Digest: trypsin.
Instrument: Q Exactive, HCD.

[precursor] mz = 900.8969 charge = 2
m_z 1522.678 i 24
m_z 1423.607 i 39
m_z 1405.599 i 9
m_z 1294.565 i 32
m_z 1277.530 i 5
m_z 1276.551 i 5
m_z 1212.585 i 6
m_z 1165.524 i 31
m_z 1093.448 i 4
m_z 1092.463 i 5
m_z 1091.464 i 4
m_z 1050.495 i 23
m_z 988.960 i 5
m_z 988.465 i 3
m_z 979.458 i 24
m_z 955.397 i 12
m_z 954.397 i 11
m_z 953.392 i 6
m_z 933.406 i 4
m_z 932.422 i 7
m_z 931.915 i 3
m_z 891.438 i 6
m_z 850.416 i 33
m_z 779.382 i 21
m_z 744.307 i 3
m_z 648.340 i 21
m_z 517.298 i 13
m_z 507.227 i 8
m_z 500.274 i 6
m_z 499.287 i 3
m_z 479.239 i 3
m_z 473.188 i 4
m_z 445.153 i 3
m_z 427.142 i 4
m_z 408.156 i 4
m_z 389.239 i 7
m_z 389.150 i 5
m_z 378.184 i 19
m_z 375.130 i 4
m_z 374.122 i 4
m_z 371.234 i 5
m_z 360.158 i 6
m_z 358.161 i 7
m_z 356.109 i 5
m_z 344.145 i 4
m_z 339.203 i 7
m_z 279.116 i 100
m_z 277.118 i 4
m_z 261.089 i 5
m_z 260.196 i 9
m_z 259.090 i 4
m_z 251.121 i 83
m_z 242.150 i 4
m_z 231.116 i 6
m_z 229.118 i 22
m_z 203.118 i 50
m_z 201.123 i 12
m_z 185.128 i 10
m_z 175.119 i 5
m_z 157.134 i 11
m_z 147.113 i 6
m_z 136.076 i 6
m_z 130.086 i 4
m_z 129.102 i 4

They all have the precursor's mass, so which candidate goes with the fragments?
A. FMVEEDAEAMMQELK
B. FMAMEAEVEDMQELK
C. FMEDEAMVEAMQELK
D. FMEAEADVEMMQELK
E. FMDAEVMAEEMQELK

The answer is A. Matched fragment ions of the b and y series: 16 for A, 7 for B, 9 for C, 9 for D and 7 for E.

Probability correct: 0.99
Peak assignments:
m/z 129.102: y1-H2O
m/z 130.086: y1-NH3
m/z 147.113: y1
m/z 201.123: internal VE-CO
m/z 229.118: internal VE
m/z 231.116: internal MV
m/z 251.121: a2
m/z 260.196: y2
m/z 279.116: b2
m/z 356.109: internal EED-H2O
m/z 358.161: internal VEE
m/z 360.158: internal MVE
m/z 374.122: internal EED
m/z 378.184: b3
m/z 389.150: internal MQE
m/z 389.239: y3
m/z 445.153: internal EEDA
m/z 473.188: internal VEED
m/z 499.287: y4-H2O
m/z 500.274: y4-NH3
m/z 507.227: b4
m/z 517.298: y4
m/z 648.340: y5
m/z 779.382: y6
m/z 850.416: y7
m/z 979.458: y8
m/z 1050.495: y9
m/z 1165.524: y10
m/z 1276.551: y11-H2O
m/z 1277.530: y11-NH3
m/z 1294.565: y11
m/z 1405.599: y12-H2O
m/z 1423.607: y12
m/z 1522.678: y13